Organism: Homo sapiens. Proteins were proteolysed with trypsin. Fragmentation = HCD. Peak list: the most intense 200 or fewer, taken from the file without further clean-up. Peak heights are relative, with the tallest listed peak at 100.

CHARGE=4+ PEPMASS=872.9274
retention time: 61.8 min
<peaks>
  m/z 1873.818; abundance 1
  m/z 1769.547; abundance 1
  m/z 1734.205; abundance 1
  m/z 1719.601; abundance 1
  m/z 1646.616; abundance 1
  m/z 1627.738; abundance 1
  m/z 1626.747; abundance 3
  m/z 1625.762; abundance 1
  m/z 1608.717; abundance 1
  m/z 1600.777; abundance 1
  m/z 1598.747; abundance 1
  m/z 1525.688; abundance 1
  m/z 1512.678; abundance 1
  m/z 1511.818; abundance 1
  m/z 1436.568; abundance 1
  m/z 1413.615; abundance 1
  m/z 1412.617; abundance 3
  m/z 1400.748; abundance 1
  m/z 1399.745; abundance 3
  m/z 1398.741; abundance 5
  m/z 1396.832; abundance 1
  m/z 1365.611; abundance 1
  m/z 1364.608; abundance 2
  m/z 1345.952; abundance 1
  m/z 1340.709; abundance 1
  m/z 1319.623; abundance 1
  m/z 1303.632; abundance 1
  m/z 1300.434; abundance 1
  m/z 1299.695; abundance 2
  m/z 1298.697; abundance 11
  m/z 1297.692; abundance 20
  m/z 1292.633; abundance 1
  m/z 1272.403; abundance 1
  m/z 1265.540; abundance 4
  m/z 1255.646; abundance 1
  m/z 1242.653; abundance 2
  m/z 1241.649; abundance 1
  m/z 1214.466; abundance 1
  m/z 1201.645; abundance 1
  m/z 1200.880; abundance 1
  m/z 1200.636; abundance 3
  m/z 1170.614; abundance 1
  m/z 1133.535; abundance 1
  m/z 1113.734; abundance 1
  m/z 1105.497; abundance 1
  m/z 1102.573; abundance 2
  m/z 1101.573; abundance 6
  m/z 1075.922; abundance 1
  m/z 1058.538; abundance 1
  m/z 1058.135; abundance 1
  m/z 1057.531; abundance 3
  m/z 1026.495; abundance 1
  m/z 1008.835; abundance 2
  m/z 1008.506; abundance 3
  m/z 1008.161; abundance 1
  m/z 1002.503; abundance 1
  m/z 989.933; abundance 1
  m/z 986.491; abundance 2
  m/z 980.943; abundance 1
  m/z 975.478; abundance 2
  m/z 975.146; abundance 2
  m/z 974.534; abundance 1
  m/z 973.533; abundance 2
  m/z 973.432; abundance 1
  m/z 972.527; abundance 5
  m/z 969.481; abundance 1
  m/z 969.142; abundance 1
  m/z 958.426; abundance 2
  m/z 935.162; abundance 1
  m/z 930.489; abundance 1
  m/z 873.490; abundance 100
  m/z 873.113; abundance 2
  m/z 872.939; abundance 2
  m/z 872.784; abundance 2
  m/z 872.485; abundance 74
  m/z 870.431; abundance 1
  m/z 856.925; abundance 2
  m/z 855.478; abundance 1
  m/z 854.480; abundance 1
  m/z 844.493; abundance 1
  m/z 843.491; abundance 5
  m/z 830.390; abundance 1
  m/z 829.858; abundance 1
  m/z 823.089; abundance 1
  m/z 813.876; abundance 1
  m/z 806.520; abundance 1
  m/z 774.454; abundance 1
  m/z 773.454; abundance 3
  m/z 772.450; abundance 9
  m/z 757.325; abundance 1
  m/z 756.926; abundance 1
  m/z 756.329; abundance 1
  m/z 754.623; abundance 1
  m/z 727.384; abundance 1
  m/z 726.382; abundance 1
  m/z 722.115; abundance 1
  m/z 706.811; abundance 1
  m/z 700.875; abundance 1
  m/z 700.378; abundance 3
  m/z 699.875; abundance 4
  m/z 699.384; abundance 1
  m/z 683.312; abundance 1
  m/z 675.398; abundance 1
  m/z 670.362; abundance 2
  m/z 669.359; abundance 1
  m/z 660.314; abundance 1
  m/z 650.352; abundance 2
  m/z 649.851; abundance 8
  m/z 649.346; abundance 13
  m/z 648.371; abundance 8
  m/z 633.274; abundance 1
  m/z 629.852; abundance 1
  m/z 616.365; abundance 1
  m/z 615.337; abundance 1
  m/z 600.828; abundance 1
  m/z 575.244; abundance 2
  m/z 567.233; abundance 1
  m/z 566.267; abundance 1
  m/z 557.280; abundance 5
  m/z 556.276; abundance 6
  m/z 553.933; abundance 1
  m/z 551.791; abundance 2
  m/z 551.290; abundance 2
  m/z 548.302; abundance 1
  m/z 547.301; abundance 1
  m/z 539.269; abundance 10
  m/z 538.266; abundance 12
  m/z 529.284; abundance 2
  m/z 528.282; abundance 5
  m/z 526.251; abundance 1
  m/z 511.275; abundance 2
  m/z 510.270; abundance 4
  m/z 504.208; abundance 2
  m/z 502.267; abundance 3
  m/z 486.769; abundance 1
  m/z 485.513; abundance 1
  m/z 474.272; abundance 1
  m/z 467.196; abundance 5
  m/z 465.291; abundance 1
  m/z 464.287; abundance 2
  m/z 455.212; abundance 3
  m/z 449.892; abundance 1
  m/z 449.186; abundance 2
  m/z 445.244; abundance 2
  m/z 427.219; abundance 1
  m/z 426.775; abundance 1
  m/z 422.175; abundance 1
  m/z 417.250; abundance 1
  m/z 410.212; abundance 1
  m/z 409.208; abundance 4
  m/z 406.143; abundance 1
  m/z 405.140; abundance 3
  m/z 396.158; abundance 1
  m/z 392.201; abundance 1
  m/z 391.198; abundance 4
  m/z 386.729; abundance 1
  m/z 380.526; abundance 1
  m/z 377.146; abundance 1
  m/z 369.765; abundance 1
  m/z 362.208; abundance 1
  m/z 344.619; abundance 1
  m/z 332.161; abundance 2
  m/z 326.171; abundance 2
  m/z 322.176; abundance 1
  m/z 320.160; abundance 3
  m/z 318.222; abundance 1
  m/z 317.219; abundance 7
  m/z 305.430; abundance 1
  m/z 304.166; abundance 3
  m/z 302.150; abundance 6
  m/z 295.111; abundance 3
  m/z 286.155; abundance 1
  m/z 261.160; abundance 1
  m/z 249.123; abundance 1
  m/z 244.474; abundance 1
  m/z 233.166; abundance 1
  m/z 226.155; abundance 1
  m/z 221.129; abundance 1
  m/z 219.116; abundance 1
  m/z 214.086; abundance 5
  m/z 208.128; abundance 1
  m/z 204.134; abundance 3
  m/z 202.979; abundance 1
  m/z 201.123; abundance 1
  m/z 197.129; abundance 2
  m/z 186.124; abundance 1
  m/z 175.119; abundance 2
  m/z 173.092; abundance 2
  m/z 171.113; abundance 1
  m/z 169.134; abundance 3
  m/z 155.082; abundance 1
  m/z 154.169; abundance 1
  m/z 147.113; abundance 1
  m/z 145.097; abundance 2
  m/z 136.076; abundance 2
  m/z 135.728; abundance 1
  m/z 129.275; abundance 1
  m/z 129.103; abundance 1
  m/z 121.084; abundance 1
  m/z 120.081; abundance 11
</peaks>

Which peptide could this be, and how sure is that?
ATFM(+15.99)VGSYGPRPEEYEFLTPVEEAPKGMLAR (high)

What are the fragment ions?
y1 at 175.12 | y5 at 547.30 | y6 at 675.40 | y7 at 772.45 | y7++ at 386.73 | y8 at 843.49 | y9 at 972.53 | y9++ at 486.77 | y10 at 1101.57 | y10++ at 551.29 | y11 at 1200.64 | y11++ at 600.83 | y12 at 1297.69 | y12++ at 649.35 | y13 at 1398.74 | y13++ at 699.88 | y14 at 1511.82 | y26+++ at 975.15 | y27+++ at 1008.16 | b2 at 173.09 | b3 at 320.16 | b4 at 467.20 | b5 at 566.27 | b2-H2O at 155.08 | b3-H2O at 302.15 | b4-H2O at 449.19 | b5-CH4SO at 502.27 | a2 at 145.10 | a5 at 538.27 | prec-CH4SO++++ at 856.93 | int PV-CO at 169.13 | int KG at 186.12 | int PV at 197.13 | int TF-CO at 221.13 | int PK at 226.16 | int FL-CO at 233.17 | int TF at 249.12 | int FL at 261.16 | int FM(+15.99) at 295.11 | int PVE at 326.17 | int FLT at 362.21 | int TFM(+15.99) at 396.16 | int TPVE at 427.22 | int PVEE at 455.21 | int PVEEA at 526.25 | immonium F at 120.08 | immonium Y at 136.08 | immonium F iso1 at 121.08 | y5 iso1 at 548.30 | y10++ iso1 at 551.79 | y12++ iso1 at 649.85 | y12++ iso2 at 650.35 | y13++ iso1 at 700.38 | y13++ iso2 at 700.88 | y7 iso1 at 773.45 | y7 iso2 at 774.45 | y8 iso1 at 844.49 | y9 iso1 at 973.53 | y9 iso2 at 974.53 | y26+++ iso1 at 975.48 | y10 iso1 at 1102.57 | y11 iso1 at 1201.65 | y12 iso1 at 1298.70 | y12 iso2 at 1299.70 | y13 iso1 at 1399.75 | y13 iso2 at 1400.75

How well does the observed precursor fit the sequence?
Using the theoretical m/z of 872.9271, one obtains an error of +0.4 ppm.

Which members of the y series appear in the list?
y1, y5, y6, y7, y8, y9, y10, y11, y12, y13, y14, y26 and y27.

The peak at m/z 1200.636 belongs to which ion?
m/z 1200.636 is labelled y11, which refers to the last 11 residues (VEEAPKGMLAR), charge 1+.

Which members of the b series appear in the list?
b2, b3, b4 and b5.